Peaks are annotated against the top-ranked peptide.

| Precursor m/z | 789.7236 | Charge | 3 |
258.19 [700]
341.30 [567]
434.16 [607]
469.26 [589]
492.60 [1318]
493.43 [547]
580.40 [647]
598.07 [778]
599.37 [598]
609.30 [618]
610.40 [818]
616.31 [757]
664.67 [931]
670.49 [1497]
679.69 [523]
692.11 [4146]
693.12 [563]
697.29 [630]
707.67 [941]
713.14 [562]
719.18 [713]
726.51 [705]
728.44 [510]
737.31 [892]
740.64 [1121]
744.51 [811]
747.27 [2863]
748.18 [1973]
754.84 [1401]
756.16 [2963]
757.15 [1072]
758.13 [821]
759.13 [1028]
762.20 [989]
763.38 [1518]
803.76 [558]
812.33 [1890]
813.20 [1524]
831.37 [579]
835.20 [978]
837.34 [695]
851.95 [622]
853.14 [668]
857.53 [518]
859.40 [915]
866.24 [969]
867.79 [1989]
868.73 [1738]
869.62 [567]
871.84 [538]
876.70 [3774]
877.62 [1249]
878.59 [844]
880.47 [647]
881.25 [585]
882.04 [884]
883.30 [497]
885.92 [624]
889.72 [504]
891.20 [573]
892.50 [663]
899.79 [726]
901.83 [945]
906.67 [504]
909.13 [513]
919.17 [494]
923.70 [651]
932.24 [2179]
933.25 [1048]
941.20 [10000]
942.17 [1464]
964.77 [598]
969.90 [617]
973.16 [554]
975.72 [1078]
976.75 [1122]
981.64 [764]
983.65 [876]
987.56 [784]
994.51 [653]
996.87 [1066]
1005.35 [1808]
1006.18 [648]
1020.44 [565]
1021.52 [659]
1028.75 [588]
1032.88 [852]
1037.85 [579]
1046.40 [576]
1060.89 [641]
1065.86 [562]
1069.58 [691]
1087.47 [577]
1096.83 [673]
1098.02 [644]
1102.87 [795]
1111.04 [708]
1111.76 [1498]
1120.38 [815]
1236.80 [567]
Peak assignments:
* 941.20 = y16 2+
* 692.11 = y12 2+
* 876.70 = y15 2+
* 756.16 = y13 2+
* 812.33 = y14 2+
* 1005.35 = y17 2+
* 670.49 = y17 3+
* 983.65 = y8
* 744.51 = b6
* 616.31 = b5
* 1111.04 = b19 2+
* 258.19 = y2-H2O
* 1069.58 = y18 2+
* 609.30 = y5
* 857.53 = b7
Proposed sequence: [Formyl]-SNEKEQLQGLNDRFAGYIEK (confidence 0.80); or S[Formyl]NEKEQLQGLNDRFAGYIEK (confidence 0.05)
Neutral mass: 2366.149 Da

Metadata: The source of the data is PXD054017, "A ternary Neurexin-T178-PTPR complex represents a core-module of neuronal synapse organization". The study's record names Mus musculus and Rattus norvegicus. Experimental condition: material: brain membrane fraction; treatment: affinity purification with anti-RTN4R; method: Orbitrap Elite, CID top10. Digest: trypsin. MS2 resolution: low (0.5 m/z tolerance).